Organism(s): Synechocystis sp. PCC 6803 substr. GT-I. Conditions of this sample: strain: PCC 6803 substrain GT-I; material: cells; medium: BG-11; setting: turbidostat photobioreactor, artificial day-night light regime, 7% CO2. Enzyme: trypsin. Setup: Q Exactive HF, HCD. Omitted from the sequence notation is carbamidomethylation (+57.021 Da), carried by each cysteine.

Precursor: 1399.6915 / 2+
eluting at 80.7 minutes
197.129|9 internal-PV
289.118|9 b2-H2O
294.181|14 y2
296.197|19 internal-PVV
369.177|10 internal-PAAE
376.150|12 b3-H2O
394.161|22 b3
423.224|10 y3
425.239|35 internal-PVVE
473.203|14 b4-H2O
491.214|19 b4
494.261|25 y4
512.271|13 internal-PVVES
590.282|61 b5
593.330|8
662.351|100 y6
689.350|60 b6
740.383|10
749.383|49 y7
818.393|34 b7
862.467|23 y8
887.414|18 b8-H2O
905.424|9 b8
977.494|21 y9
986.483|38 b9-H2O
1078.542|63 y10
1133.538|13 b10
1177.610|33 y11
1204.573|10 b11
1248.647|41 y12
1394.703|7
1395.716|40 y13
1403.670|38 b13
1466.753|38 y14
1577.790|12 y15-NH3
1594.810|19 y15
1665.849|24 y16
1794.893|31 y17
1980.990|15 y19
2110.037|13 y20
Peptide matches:
* [Acetyl]-TYSPVVESVEAQAFAVTDLSPAAEFK	0.99
Mods: acetylation on the N-terminus
Elemental formula: C127H192N28O43
Calculated mass: 2797.3698 Da
Error: -0.5 ppm
Matched intensity: 98%
Bond coverage: 21 of 25
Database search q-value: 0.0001
Organism: Synechocystis sp.